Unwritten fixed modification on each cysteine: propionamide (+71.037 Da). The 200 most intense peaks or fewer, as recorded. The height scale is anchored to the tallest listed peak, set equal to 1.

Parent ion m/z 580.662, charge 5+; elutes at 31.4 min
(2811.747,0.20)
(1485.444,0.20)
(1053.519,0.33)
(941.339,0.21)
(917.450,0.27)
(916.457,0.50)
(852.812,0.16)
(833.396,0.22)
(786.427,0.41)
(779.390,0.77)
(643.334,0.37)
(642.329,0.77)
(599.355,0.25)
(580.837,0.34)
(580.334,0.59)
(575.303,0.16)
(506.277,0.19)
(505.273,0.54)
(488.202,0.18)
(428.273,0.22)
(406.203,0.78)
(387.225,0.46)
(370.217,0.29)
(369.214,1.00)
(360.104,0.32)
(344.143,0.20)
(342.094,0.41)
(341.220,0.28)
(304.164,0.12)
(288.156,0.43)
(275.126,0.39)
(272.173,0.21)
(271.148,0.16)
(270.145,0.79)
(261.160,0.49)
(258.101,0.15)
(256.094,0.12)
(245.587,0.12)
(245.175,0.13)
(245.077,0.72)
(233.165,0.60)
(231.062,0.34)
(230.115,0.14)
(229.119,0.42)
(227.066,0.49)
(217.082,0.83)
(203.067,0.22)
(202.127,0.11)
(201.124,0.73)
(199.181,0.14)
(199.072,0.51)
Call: SVTVVEDDEDEDGDDLLHHHHVSGSR (fairly confident)
Modified residues: none
Bonds covered: 8 of 25
Source protein: Isoform C of Prelamin-A/C (LMNA, P02545-2)
Taxon: Homo sapiens
Order not fixed by the main ion series: S1-T3, V5-L17, S23-R26
Explained peaks:
406.203  y4
505.273  y5
642.329  y6
779.390  y7
916.457  y8
1053.519  y9
288.156  b3
387.225  b4
270.145  b3-H2O
369.214  b4-H2O
342.094  internal-EDD-H2O
344.143  internal-VED
360.104  internal-EDD
271.148  b3-H2O isotope
370.217  b4-H2O isotope
506.277  y5 isotope
643.334  y6 isotope

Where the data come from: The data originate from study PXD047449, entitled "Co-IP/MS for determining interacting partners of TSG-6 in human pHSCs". Species of origin: Homo sapiens. The sample: material: primary hepatic stellate cells; treatment: vehicle (PBS); time: 1 h; extract: anti-His tag co-immunoprecipitation. Digestion: trypsin. Fragmentation: HCD; instrument: Orbitrap Fusion.